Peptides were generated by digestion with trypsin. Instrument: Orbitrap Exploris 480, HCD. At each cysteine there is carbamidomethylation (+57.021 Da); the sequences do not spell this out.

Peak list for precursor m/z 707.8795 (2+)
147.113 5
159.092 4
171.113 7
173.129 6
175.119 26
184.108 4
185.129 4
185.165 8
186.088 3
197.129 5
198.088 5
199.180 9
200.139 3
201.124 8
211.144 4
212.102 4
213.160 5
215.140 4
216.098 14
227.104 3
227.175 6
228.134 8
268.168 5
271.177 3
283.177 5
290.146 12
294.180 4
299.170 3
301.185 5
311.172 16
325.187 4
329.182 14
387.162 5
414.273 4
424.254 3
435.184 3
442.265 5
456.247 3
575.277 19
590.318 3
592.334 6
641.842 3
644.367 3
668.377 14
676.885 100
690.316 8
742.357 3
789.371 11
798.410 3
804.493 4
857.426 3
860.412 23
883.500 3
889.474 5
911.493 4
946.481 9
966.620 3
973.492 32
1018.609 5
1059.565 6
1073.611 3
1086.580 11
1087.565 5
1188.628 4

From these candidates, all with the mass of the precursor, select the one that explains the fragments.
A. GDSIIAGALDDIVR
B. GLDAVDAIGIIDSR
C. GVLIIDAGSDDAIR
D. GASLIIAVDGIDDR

Candidate D. The counts of b and y ions that match are 1 for A, 3 for B, 1 for C and 10 for D.

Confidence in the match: 0.99
What each peak is: 175.12 -> y1; 198.09 -> b3-H2O; 216.10 -> b3; 290.15 -> y2; 301.19 -> a4; 311.17 -> b4-H2O; 329.18 -> b4; 387.16 -> y3-H2O; 414.27 -> a5; 424.25 -> b5-H2O; 442.27 -> b5; 575.28 -> y5; 789.37 -> y7; 860.41 -> y8; 973.49 -> y9; 1086.58 -> y10